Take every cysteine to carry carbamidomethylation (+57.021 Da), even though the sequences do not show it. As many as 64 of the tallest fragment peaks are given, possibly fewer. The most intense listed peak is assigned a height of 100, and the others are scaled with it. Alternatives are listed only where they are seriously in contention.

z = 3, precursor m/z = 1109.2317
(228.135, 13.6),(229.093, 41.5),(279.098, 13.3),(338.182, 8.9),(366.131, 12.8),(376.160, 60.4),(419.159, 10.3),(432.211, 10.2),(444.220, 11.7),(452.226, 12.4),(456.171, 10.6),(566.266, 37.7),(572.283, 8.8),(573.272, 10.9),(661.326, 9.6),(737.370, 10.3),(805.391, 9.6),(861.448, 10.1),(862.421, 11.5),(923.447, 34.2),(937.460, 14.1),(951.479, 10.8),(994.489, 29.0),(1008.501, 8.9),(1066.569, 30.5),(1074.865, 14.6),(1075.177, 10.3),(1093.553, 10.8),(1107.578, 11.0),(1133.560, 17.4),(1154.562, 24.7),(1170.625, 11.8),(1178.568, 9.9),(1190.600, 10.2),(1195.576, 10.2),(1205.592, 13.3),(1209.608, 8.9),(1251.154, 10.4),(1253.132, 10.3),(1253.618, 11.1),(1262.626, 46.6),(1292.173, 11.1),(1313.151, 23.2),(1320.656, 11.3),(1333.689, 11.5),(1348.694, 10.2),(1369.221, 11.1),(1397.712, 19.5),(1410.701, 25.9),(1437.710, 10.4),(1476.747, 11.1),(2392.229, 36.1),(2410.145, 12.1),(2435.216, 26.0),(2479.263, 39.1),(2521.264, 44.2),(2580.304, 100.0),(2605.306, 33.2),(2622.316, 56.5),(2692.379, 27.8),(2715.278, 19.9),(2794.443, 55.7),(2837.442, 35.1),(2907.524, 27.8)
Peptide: none found
Observed mass: 3324.673 Da

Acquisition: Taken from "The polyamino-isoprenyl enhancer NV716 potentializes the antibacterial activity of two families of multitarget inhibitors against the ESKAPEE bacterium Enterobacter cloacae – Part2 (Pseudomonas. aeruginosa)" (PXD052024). The material is from Pseudomonas aeruginosa BWHPSA046. The peptides come from proteins digested with trypsin. Acquisition was done on Q Exactive Plus. Multiply charged fragments may be listed at their singly charged m/z, since the data were charge-deconvoluted.